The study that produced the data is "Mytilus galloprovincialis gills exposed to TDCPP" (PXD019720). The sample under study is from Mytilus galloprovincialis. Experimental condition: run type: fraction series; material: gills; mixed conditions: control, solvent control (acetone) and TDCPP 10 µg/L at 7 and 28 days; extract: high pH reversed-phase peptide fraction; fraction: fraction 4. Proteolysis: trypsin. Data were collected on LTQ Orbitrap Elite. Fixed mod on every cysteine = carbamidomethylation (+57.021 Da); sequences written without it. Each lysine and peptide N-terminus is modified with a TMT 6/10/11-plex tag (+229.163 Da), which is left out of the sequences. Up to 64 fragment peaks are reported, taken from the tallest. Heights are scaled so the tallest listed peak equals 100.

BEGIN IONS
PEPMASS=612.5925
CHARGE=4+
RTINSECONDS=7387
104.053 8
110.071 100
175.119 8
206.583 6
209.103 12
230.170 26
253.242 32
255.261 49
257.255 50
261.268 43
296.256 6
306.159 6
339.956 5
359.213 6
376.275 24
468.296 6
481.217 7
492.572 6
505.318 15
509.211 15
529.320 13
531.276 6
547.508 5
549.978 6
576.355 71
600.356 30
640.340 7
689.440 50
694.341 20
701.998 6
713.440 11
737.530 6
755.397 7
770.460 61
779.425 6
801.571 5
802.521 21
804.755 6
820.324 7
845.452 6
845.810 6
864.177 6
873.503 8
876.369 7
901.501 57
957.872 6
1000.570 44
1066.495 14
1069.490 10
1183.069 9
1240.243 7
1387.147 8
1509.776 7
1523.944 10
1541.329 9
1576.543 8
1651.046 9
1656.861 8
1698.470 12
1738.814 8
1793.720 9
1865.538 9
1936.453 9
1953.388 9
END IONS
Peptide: ELGALGMVHAENGHLIAEK (confidence 0.99)
Modifications: only the fixed ones
Calculated monoisotopic mass: 2446.3408 Da
Precursor mass error: +0.0 ppm
Share of listed intensity explained: 52%
Cleavages seen: 12 of 18
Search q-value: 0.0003
From protein: dihydropyrimidinase (MGAL_10B083983, A0A8B6H9E3)
Marked peaks:
m/z 104.053: imm M
m/z 110.071: imm H
m/z 209.103: internal HA
m/z 230.170: tag ion
m/z 359.213: b1
m/z 376.275: y1
m/z 505.318: y2
m/z 529.320: b3
m/z 576.355: y3
m/z 600.356: b4
m/z 689.440: y4
m/z 713.440: b5
m/z 770.460: b6
m/z 802.521: y5
m/z 873.503: a7
m/z 901.501: b7
m/z 1000.570: b8